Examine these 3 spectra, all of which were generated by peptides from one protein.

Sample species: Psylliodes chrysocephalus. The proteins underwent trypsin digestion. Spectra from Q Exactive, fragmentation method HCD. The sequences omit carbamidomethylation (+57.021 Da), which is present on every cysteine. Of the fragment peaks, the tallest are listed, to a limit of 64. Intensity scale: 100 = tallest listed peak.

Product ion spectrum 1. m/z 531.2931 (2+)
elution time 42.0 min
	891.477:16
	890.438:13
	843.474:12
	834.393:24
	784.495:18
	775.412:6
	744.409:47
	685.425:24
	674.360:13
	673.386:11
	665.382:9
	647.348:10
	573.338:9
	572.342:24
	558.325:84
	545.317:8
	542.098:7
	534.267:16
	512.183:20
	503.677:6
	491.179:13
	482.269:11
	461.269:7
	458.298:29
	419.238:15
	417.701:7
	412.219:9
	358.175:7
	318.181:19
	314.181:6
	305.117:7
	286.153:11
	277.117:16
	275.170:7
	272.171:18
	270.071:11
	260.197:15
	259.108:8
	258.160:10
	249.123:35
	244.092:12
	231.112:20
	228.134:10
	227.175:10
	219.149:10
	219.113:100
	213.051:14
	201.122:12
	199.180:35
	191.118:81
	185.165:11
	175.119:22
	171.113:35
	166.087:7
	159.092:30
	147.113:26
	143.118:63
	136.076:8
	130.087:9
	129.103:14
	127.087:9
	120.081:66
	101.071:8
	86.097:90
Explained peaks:
ion	m/z
y1	147.113
y2	275.170
y4	461.269
y5	558.325
y6	744.409
y7	843.474
b2	219.113
b3	318.181
y1-H2O	129.103
y1-NH3	130.087
a2	191.118
PSVQ internal	412.219
imm. Q	101.071
imm. F	120.081
imm. W	159.092
Sequences that fit:
* AFVWPSVQK	secure, 99%
Likely interfering peptide: EFVINPTIK/2 at m/z 530.80, with y2 260.197, b2 277.117, y4 458.298, y5 572.342, y6 685.425, y7 784.495

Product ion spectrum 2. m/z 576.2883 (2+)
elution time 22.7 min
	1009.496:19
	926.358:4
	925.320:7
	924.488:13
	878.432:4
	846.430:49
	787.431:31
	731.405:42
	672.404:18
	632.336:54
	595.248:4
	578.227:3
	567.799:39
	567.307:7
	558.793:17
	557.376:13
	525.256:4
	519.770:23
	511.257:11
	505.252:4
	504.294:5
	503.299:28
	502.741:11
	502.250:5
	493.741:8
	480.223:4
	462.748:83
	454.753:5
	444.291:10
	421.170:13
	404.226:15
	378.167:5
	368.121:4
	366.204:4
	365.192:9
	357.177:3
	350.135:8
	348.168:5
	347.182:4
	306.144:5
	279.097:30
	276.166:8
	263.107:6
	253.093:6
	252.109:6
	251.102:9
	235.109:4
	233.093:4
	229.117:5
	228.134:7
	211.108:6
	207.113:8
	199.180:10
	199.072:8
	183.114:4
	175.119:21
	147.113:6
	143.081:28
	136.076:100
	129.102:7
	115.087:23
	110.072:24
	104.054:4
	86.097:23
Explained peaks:
ion	m/z
y1	175.119
y2	276.166
y3	404.226
y4	503.299
y5	632.336
y6	731.405
y6^2	366.204
y7	846.430
y8	1009.496
y8^2	505.252
b2	143.081
b3	306.144
b4	421.170
a2	115.087
AY-CO internal	207.113
VE-H2O internal	211.108
VE internal	229.117
AY internal	235.109
YD-CO internal	251.102
YD internal	279.097
AYD internal	350.135
EVQ internal	357.177
YDV internal	378.167
imm. Y	136.076
Sequences that fit:
* AAYDVEVQTR	secure, 99%
Likely interfering peptide: LNHDDIGLVR/2 at m/z 576.31, with b2 228.134, b3 365.192, y4 444.291, b4 480.223, y5 557.376, b5 595.248, y6 672.404, y7 787.431, b8 878.432, y8 924.488

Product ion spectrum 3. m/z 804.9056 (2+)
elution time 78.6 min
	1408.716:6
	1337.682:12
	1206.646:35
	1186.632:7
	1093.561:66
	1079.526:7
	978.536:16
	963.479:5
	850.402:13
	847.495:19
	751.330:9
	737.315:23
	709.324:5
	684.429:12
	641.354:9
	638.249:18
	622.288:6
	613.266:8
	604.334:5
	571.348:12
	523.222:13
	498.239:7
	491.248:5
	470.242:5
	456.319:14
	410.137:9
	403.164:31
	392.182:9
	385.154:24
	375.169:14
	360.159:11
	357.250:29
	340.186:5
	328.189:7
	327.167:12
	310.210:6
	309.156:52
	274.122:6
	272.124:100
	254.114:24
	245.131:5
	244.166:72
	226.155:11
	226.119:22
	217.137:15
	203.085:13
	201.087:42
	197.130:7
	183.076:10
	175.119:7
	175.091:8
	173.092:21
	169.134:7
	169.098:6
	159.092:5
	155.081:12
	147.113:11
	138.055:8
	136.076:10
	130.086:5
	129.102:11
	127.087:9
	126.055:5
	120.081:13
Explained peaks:
ion	m/z
y1	147.113
y2	244.166
y3	357.250
y4	456.319
y5	571.348
y6	684.429
y7	847.495
y8	978.536
y9	1093.561
y10	1206.646
y11	1337.682
y12	1408.716
b2	201.087
b3	272.124
b4	403.164
y1-H2O	129.102
y1-NH3	130.086
y2-H2O	226.155
b2-H2O	183.076
b3-H2O	254.114
b4-H2O	385.154
b5-H2O	498.239
b6-H2O	613.266
a2	173.092
a4	375.169
AM-CO internal	175.091
AM internal	203.085
MI-CO internal	217.137
MI internal	245.131
AAM internal	274.122
VLP internal	310.210
LDV internal	328.189
MID internal	360.159
YLD internal	392.182
DMY internal	410.137
YLDV internal	491.248
IDMY internal	523.222
imm. Y	136.076
Sequences that fit:
* EAAMIDMYLDVLPK	secure, 99%

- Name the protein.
  Band 7 domain-containing protein (PSYICH_LOCUS507, A0A9P0CGR8).

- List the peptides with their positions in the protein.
  AFVWPSVQK (32-40), AAYDVEVQTR (224-233), EAAMIDMYLDVLPK (353-366).

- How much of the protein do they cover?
  33 of 426 residues; coverage 8%.